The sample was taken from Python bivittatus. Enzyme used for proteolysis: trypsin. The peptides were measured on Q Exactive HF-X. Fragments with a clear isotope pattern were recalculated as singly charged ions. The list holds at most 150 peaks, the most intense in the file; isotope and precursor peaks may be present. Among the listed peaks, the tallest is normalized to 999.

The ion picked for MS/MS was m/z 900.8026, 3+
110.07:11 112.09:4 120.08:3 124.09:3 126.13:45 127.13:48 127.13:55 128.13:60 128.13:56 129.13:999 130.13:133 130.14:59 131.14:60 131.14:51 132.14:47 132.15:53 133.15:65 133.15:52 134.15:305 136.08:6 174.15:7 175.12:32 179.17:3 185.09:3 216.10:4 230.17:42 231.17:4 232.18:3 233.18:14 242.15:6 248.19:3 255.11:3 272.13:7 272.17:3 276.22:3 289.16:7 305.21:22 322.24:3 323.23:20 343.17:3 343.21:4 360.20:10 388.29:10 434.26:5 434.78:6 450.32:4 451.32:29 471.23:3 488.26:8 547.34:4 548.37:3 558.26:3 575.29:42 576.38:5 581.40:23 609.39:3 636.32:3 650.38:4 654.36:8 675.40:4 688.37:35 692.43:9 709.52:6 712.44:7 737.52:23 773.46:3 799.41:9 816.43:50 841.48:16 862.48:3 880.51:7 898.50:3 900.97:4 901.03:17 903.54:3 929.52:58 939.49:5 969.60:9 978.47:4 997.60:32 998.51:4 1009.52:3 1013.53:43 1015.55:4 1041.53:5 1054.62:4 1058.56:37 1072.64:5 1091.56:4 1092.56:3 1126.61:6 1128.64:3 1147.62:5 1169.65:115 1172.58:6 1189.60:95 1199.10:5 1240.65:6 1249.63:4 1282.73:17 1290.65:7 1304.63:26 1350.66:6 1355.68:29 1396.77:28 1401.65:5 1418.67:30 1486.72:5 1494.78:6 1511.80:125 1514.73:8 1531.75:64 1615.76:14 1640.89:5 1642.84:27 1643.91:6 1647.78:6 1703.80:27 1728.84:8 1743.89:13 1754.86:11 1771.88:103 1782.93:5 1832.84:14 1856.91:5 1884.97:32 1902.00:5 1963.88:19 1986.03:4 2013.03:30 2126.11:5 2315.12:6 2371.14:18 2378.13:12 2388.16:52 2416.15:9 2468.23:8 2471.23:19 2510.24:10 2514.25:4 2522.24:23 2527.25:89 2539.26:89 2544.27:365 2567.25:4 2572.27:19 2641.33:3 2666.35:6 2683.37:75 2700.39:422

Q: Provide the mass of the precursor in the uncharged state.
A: The value is 2699.386 Da, the product of (m/z − 1.00728) and 3.

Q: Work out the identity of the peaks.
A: 175.12 [y1] | 289.16 [y2] | 360.20 [y3] | 488.26 [y4] | 575.29 [y5] | 688.37 [y6] | 816.43 [y7] | 929.52 [y8] | 1058.56 [y9] | 1189.60 [y10] | 1304.63 [y11] | 1418.67 [y12] | 1531.75 [y13] | 1703.80 [y15] | 1832.84 [y16] | 1963.88 [y17] | 737.52 [b1] | 434.78 [b2^2+] | 997.60 [b3] | 1054.62 [b4] | 1169.65 [b5] | 1282.73 [b6] | 1396.77 [b7] | 1511.80 [b8] | 1642.84 [b9] | 1771.88 [b10] | 1884.97 [b11] | 2013.03 [b12] | 2126.11 [b13] | 272.13 [y2-NH3] | 343.17 [y3-NH3] | 471.23 [y4-NH3] | 558.26 [y5-NH3] | 799.41 [y7-NH3] | 1041.53 [y9-NH3] | 1172.58 [y10-NH3] | 1401.65 [y12-NH3] | 1514.73 [y13-NH3] | 1494.78 [b8-NH3] | 1754.86 [b10-NH3] | 998.51 [b12-NH3^2+] | 709.52 [a1] | 969.60 [a3] | 1743.89 [a10] | 2700.39 [p] | 216.10 [int. SQ] | 242.15 [int. IQ] | 112.09 [immonium R-NH3] | 305.21 [cleaved tag] | 126.13 [reporter ion] | 127.13 [reporter ion] | 127.13 [reporter ion] | 128.13 [reporter ion] | 128.13 [reporter ion] | 129.13 [reporter ion] | 130.13 [reporter ion] | 130.14 [reporter ion] | 131.14 [reporter ion] | 131.14 [reporter ion] | 132.14 [reporter ion] | 132.15 [reporter ion] | 133.15 [reporter ion] | 133.15 [reporter ion] | 134.15 [reporter ion]

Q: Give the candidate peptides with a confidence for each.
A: [TMTpro]-K[TMTpro]MEGDLNDMEIQLSQANR
Assignment confidence: almost certain

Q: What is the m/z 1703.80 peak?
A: That peak, m/z 1703.80, is y15: the last 15 residues (GDLNDMEIQLSQANR), charge 1+.

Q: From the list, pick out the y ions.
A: y1, y2, y3, y4, y5, y6, y7, y8, y9, y10, y11, y12, y13, y15, y16 and y17.

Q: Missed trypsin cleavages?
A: Missed sites: 1, after K1.